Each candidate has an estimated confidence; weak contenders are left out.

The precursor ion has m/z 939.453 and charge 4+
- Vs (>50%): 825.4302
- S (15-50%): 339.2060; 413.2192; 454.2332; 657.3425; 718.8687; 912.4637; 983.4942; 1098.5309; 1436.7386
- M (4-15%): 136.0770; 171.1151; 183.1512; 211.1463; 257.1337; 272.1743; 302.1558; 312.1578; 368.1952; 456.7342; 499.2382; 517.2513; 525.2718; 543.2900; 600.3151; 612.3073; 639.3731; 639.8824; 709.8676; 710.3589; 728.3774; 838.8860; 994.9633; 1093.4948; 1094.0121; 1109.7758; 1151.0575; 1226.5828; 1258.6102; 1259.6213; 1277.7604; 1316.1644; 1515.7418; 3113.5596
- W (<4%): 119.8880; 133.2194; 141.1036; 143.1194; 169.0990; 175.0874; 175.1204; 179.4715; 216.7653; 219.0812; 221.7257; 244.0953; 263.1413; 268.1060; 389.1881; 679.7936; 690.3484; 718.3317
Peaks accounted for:
imm(Y): 136.08
PA-CO internal: 141.10
PA internal: 169.10
y1: 175.12
PL-CO internal: 183.15
PL internal: 211.15
MS internal: 219.08
QD internal: 244.10
y5-H2O++: 263.14
y2: 272.17
QPL internal: 339.21
y9++: 413.22
PLQD internal: 454.23
y10++: 456.73
PLQDA internal: 525.27
y5: 543.29
y6: 600.32
PLQDAS internal: 612.31
y7: 657.34
y15-H2O++: 709.87
y8-H2O: 710.36
y15++: 718.87
y8: 728.38
y9: 825.43
y10: 912.46
y11: 983.49
y12: 1098.53
b21-H2O++: 1151.06
y13: 1226.58
y15: 1436.74
What it could be: {"LMSQPLMETC[Carbamidomethyl]HSVGAAYLESLPLQDASPAGGPSSPR": "probable"}
Chemical formula: C160H256N44O54S3
Intensity explained: 75%
Bond coverage: 12 of 35

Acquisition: The biological source of the sample is Homo sapiens. Fragmentation by HCD.